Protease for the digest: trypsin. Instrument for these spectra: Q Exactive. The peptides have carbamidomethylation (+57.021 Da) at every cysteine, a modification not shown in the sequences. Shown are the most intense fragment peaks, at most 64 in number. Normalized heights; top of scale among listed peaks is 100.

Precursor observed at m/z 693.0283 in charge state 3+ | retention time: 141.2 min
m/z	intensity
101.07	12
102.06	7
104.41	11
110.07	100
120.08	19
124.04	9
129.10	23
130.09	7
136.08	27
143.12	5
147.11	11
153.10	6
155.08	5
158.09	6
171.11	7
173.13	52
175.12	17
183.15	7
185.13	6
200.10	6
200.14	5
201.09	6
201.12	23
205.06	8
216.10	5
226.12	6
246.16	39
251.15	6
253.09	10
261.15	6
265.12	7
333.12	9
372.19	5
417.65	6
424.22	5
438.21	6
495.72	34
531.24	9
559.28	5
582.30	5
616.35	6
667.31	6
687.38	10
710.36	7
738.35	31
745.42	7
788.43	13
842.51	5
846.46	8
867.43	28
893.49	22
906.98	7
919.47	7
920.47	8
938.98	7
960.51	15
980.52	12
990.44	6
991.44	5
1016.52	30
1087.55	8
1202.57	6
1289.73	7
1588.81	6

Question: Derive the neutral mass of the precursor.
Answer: 2076.063 Da, where the mass equals 3 times (m/z − 1.00728).

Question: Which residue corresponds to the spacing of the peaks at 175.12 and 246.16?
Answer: The gap amounts to 71.04; the matching residue is alanine (A) at residue mass 71.04.

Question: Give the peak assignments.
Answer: 175.12 [y1 +R]; 246.16 [y2 +A]; 745.42 [y7]; 846.46 [y8 +T]; 960.51 [y9 +N]; 582.30 [b5]; 867.43 [b8 +GLD]; 980.52 [b9 +L]; 559.28 [b10++ +H]; 710.36 [b13++ +NTS]; 158.09 [y1-NH3]; 110.07 [imm H]

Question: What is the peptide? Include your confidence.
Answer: RPNVDGLDLHNTSLALDAR
Chance of being right: 99%
Next best: none in contention

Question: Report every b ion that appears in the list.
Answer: b5, b8, b9, b10 and b13.